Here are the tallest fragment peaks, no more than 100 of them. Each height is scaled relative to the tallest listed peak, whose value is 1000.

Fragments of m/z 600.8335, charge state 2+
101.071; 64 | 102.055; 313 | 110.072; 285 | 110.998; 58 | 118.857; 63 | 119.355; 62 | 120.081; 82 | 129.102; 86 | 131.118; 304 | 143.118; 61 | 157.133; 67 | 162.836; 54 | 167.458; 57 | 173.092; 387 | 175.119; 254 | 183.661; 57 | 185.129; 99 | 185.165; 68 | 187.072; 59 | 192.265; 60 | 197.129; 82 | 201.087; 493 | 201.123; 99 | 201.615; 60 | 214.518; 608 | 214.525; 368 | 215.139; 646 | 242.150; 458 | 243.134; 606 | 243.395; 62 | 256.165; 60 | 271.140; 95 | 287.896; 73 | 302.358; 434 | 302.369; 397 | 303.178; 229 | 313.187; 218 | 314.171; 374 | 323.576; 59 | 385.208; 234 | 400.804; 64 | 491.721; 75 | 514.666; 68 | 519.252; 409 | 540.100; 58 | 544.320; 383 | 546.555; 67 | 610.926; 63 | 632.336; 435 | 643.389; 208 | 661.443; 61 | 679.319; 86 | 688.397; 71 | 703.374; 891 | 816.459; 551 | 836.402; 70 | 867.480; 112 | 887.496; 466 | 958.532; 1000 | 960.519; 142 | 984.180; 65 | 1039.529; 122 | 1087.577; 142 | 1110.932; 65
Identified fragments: y9 = 958.532; y6 = 703.374; a2 = 215.139; b2 = 243.134; y7 = 816.459; Q[Deamidated]A internal = 201.087; y8 = 887.496; y5 = 632.336; y4 = 519.252; Q[Deamidated]A-CO internal = 173.092; b3 = 314.171; E immonium = 102.055; y1 = 175.119; b4 = 385.208; y2 = 303.178; y10 = 1087.577; LS internal = 201.123; AL internal = 185.129; AL-CO internal = 157.133; Q immonium = 101.071; AAL internal = 256.165
Best hit: IQ[Deamidated]AALALSEQR (confidence 99%)
Modifications: deamidation on Q2
Chemical formula: C51H89N15O18
Theoretical neutral mass: 1199.6510 Da
Intensity explained: 56%
Cleavages seen: 9 of 10
Observed mass: 1199.652 Da
Order not shown by the fragments: S8-E9

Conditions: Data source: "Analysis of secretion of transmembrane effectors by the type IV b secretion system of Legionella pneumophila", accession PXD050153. The sample comes from Legionella pneumophila. Digestion protease: trypsin. Fragmentation: HCD; instrument: Q Exactive.